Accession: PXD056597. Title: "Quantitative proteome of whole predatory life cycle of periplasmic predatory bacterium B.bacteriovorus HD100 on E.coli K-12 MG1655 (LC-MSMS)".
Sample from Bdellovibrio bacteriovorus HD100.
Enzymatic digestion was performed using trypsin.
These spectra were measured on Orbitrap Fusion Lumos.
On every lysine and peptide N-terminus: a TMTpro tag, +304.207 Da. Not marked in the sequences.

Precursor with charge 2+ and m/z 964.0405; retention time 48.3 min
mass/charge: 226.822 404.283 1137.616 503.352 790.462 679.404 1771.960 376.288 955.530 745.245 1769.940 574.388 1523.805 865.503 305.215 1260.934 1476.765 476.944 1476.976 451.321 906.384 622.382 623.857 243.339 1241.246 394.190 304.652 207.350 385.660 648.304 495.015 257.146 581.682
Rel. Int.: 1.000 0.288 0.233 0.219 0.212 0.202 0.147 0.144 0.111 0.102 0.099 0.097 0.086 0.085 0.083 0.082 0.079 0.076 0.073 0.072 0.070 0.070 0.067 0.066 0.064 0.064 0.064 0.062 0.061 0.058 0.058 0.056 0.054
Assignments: 451.321 y1, 622.382 y3, 679.404 y4, 865.503 y6, 1137.616 y9, 1523.805 y13, 404.283 b1, 503.352 b2, 574.388 b3, 790.462 b5, 1476.765 b13, 376.288 a1, 955.530 prec-NH3++, 305.215 cleaved tag
Match: VVATDGTNSVGGNK, probability 99%
Formula: C69[13C]14H141N19[15N]4O28 | Calculated monoisotopic mass: 1926.0667 Da | Error: -0.2 ppm | Bonds covered: 8 of 13 | Organism: Bdellovibrio bacteriovorus | Residues whose order the peaks leave open: T4-D5, G6-N8, S9-V10, G12-N13